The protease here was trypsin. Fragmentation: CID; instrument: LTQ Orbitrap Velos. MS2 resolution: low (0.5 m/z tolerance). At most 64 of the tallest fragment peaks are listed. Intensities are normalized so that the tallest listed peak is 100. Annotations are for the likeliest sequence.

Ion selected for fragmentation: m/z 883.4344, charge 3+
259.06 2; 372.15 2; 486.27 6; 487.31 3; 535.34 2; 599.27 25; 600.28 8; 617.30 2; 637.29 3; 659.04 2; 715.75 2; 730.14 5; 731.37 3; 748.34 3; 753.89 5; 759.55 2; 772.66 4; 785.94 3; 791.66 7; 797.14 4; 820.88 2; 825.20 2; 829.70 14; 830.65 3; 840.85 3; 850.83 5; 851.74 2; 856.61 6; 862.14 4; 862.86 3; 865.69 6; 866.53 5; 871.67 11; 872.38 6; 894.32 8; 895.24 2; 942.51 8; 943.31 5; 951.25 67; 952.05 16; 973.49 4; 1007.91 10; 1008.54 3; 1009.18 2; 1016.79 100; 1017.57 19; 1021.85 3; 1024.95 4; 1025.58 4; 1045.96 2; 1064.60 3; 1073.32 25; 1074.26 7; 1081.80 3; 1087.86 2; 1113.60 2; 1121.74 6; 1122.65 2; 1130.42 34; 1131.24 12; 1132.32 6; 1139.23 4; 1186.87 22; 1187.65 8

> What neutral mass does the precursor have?
Taking the proton mass 1.00728 off the m/z and then multiplying by 3 gives 2647.281 Da.

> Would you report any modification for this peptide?
Yes. Mods: oxidation on M2.

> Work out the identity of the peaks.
{"659.04": "y_11^2", "951.25": "y_16^2", "1016.79": "y_17^2 +M", "1073.32": "y_18^2 +L", "1130.42": "y_19^2 +N", "1186.87": "y_20^2 +I", "617.30": "b_5", "748.34": "b_6 +M", "259.06": "b_2-H2O", "486.27": "b_4-H2O", "599.27": "b_5-H2O", "829.70": "y_14^2 or b_14-H2O^2", "1007.91": "y_17-H2O^2 or y_17-NH3^2"}

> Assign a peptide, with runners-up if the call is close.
{"EM[+15.9949]INLMNENNLTELEIEKEGLR": "99%"}

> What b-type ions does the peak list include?
b5 and b6.

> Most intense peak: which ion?
mz=1016.79; ion=y_17^2; description=the last 17 residues (MNENNLTELEIEKEGLR), charge 2+

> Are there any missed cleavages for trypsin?
It contains 1, located after K18.

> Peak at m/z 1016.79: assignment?
m/z 1016.79 is y_17^2: the last 17 residues (MNENNLTELEIEKEGLR), charge 2+.